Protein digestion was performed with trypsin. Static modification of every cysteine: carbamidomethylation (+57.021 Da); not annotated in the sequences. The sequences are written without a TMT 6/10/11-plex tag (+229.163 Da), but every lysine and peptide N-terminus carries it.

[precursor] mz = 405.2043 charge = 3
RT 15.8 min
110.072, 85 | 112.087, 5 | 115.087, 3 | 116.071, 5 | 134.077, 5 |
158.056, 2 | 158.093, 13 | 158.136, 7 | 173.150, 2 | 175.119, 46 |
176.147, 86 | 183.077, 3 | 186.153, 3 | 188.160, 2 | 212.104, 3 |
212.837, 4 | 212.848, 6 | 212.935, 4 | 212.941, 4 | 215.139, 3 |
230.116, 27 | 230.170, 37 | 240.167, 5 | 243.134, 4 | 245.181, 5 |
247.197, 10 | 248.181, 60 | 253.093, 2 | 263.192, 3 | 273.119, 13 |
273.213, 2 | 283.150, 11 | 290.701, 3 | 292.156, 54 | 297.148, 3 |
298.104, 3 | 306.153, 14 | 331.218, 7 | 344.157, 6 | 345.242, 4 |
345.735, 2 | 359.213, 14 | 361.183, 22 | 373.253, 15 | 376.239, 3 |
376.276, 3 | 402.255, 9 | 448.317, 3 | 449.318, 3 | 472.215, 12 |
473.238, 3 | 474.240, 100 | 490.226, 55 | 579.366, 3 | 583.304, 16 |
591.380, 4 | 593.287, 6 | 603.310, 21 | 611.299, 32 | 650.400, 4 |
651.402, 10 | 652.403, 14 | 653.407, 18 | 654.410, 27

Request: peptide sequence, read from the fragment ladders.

The neutral mass calculated from the precursor m/z 405.2043 and charge 3+ is 1212.591 Da.

y series from the C-terminal end, starting value H2O + H+ (19.018):
y1 175.119: +156.101 = R
y 361.183: +186.064 = a gap consistent with W, or A + D, or E + G
y 490.226: +129.043 = E
y 603.310: +113.084 = L/I
Subtracting the last y ion from MH+: 610.29 = an unresolved gap

Series: b; read from: N-terminus; start: a proton (1.007):
b1 359.213: +358.206 = E with the terminal +229.16
b2 474.240: +115.027 = D
b3 611.299: +137.059 = H

Reading, N- to C-terminus: EDHLE[186.064 Da]R (unresolved stretches are given as masses). L is written for L/I.

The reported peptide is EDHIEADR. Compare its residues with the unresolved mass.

AD accounts for the 186.064 gap (calc. 186.064).
The peptide's calculated mass is 1212.594 Da.

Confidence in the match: 0.99
Peaks accounted for:
- imm H, 110.072
- imm R-17, 112.087
- y1-17, 158.093
- y1, 175.119
- int(IE-28), 215.139
- cleaved tag, 230.170
- int(IE), 243.134
- int(DH), 253.093
- y2-17, 273.119
- b3-18(2+), 297.148
- b3(2+), 306.153
- a1, 331.218
- y3-17, 344.157
- b1, 359.213
- y3, 361.183
- y4-18, 472.215
- b2, 474.240
- y4, 490.226
- a3, 583.304
- b3-18, 593.287
- y5, 603.310
- b3, 611.299